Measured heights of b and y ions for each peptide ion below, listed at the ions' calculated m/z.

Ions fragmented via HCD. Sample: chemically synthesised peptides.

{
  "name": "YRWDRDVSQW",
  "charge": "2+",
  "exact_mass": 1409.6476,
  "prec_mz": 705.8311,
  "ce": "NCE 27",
  "mz": [205.097, 320.172, 333.156, 389.193, 420.188, 446.707, 496.241, 506.251, 519.256, 539.757, 603.786, 621.278, 624.299, 777.379, 790.384, 892.406, 905.411, 1091.490],
  "intensity": [203, 250, 93, 57, 67, 999, 117, 51, 112, 147, 748, 667, 46, 64, 628, 174, 83, 315],
  "ann": ["y1", "b2", "y2", "b5++", "y3", "b6++", "b7++", "b3", "y4", "b8++", "b9++", "b4", "y9++", "b5", "y6", "b6", "y7", "y8"]
}

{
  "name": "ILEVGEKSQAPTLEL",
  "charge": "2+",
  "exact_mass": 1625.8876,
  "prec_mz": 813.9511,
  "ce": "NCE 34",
  "mz": [132.102, 227.175, 261.145, 356.218, 374.229, 455.286, 475.276, 492.772, 572.329, 576.817, 627.340, 641.350, 643.366, 748.404, 757.409, 769.445, 856.477, 858.457, 984.536, 986.552, 1055.573, 1115.594, 1172.616, 1253.674, 1271.684, 1366.758, 1400.727, 1513.811],
  "intensity": [99, 999, 96, 626, 62, 65, 12, 4, 191, 9, 12, 52, 45, 3, 9, 23, 41, 5, 58, 19, 153, 9, 43, 45, 22, 6, 18, 3],
  "ann": ["y1", "b2", "y2", "b3", "y3", "b4", "y4", "b9++", "y5", "b11++", "b12++", "b6", "y6", "b14++", "y14++", "b7", "b8", "y8", "b9", "y9", "b10", "y10", "y11", "b12", "y12", "b13", "y13", "y14"]
}

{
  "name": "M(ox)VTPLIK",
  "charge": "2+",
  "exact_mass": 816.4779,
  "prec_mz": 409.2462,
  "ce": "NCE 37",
  "mz": [147.113, 235.670, 247.111, 260.197, 348.159, 373.281, 470.334, 571.381, 670.450],
  "intensity": [999, 35, 313, 635, 193, 147, 529, 230, 36],
  "ann": ["y1", "y4++", "b2", "y2", "b3", "y3", "y4", "y5", "y6"]
}

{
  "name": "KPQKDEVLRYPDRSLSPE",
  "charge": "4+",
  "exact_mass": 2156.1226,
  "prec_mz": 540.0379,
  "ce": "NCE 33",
  "mz": [148.060, 226.155, 245.113, 299.171, 332.145, 354.214, 365.549, 413.227, 482.309, 542.630, 547.819, 571.641, 597.336, 609.336, 610.307, 629.351, 638.346, 644.666, 666.849, 677.016, 688.362, 716.383, 726.378, 735.391, 780.904, 838.418, 902.465, 966.495],
  "intensity": [98, 43, 404, 9, 20, 24, 5, 4, 12, 19, 10, 29, 16, 99, 12, 235, 999, 8, 63, 151, 16, 69, 11, 19, 65, 48, 74, 23],
  "ann": ["y1", "b2", "y2", "b5++", "y3", "b3", "b9+++", "b7++", "b4", "b13+++", "b9++", "b14+++", "b5", "b15+++", "y10++", "b10++", "b16+++", "y16+++", "y11++", "y17+++", "y6", "y12++", "b6", "b12++", "y13++", "y14++", "y15++", "y16++"]
}

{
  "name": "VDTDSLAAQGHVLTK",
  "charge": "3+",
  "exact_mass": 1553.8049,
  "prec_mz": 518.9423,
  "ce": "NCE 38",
  "mz": [147.113, 215.103, 248.160, 299.190, 316.150, 361.245, 391.730, 427.248, 460.313, 462.767, 562.825, 597.372, 620.338, 654.393, 728.376, 782.452, 853.489, 924.526, 1037.610, 1124.642, 1239.669],
  "intensity": [721, 951, 516, 55, 224, 462, 96, 190, 359, 277, 77, 280, 76, 748, 64, 385, 860, 999, 98, 127, 60],
  "ann": ["y1", "b2", "y2", "y5++", "b3", "y3", "y7++", "y8++", "y4", "y9++", "y11++", "y5", "y12++", "y6", "y14++", "y7", "y8", "y9", "y10", "y11", "y12"]
}

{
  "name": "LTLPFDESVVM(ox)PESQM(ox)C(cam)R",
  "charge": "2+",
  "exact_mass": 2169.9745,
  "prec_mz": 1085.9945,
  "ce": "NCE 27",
  "mz": [175.119, 215.139, 328.223, 335.150, 425.276, 482.185, 572.344, 610.244, 678.291, 687.371, 697.276, 800.326, 816.414, 826.318, 873.860, 922.387, 923.371, 978.929, 1002.514, 1070.406, 1101.583, 1169.475, 1248.618, 1268.543, 1355.575, 1474.713, 1484.618, 1599.645, 1746.713, 1843.766],
  "intensity": [25, 49, 3, 27, 7, 43, 13, 46, 5, 29, 122, 15, 33, 17, 5, 955, 999, 248, 35, 450, 43, 380, 68, 105, 154, 4, 67, 56, 27, 68],
  "ann": ["y1", "b2", "b3", "y2", "b4", "y3", "b5", "y4", "y11++", "b6", "y5", "y13++", "b7", "y6", "y14++", "y15++", "y7", "y16++", "b9", "y8", "b10", "y9", "b11", "y10", "y11", "b13", "y12", "y13", "y14", "y15"]
}

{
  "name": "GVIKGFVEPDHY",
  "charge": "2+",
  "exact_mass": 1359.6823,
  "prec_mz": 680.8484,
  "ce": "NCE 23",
  "mz": [157.097, 182.081, 270.181, 319.140, 398.276, 455.298, 531.220, 546.261, 590.311, 602.366, 602.803, 660.262, 701.434, 759.331, 830.477, 906.399, 963.421, 1042.557, 1091.516, 1204.600],
  "intensity": [48, 73, 129, 220, 57, 80, 518, 481, 639, 109, 417, 184, 158, 140, 362, 137, 999, 244, 241, 35],
  "ann": ["b2", "y1", "b3", "y2", "b4", "b5", "y4", "y9++", "b11++", "b6", "y10++", "y5", "b7", "y6", "b8", "y7", "y8", "b10", "y9", "y10"]
}

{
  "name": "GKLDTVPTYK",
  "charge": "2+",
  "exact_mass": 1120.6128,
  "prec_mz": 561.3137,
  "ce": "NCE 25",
  "mz": [147.113, 186.124, 299.208, 310.176, 411.224, 414.235, 468.755, 508.277, 515.282, 532.803, 607.345, 614.351, 708.393, 711.404, 812.451, 823.420, 936.504, 975.515],
  "intensity": [102, 741, 216, 67, 30, 165, 9, 483, 39, 95, 94, 179, 205, 14, 56, 619, 999, 74],
  "ann": ["y1", "b2", "b3", "y2", "y3", "b4", "y8++", "y4", "b5", "y9++", "y5", "b6", "y6", "b7", "b8", "y7", "y8", "b9"]
}

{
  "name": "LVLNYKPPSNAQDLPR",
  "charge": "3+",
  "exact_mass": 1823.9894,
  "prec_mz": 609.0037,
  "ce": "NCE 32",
  "mz": [136.589, 175.119, 213.160, 272.172, 314.674, 326.244, 350.193, 385.256, 407.214, 440.287, 499.257, 500.283, 547.783, 599.335, 611.831, 628.341, 693.362, 699.378, 750.384, 806.926, 813.421, 856.460, 900.453, 997.506, 1094.559, 1222.654, 1385.717],
  "intensity": [1, 26, 565, 80, 6, 33, 3, 250, 11, 15, 63, 118, 828, 6, 176, 109, 37, 61, 95, 163, 36, 17, 43, 133, 999, 23, 7],
  "ann": ["y2++", "y1", "b2", "y2", "y5++", "b3", "y6++", "y3", "y7++", "b4", "y9++", "y4", "y10++", "b11++", "y11++", "y5", "y12++", "y6", "y13++", "y14++", "y7", "y15++", "y8", "y9", "y10", "y11", "y12"]
}

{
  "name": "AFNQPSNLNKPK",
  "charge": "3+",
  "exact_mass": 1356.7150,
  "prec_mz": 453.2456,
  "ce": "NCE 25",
  "mz": [147.113, 219.113, 244.166, 300.197, 333.156, 357.219, 372.261, 400.735, 449.261, 461.214, 486.303, 513.291, 570.312, 599.388, 643.846, 713.430, 800.462, 897.515],
  "intensity": [40, 354, 266, 21, 78, 20, 51, 26, 940, 87, 172, 79, 992, 109, 292, 116, 99, 999],
  "ann": ["y1", "b2", "y2", "y5++", "b3", "y6++", "y3", "y7++", "y8++", "b4", "y4", "y9++", "y10++", "y5", "y11++", "y6", "y7", "y8"]
}

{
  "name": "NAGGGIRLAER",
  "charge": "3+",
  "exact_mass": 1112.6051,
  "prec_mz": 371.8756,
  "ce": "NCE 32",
  "mz": [175.119, 186.087, 243.109, 244.645, 304.162, 322.696, 375.199, 379.238, 405.733, 407.748, 436.259, 464.770, 470.254, 488.283, 500.288, 644.384],
  "intensity": [999, 108, 40, 28, 90, 157, 202, 180, 32, 191, 321, 794, 92, 234, 340, 32],
  "ann": ["y1", "b2", "b3", "y4++", "y2", "y5++", "y3", "y6++", "b9++", "y7++", "y8++", "y9++", "b10++", "y4", "y10++", "y5"]
}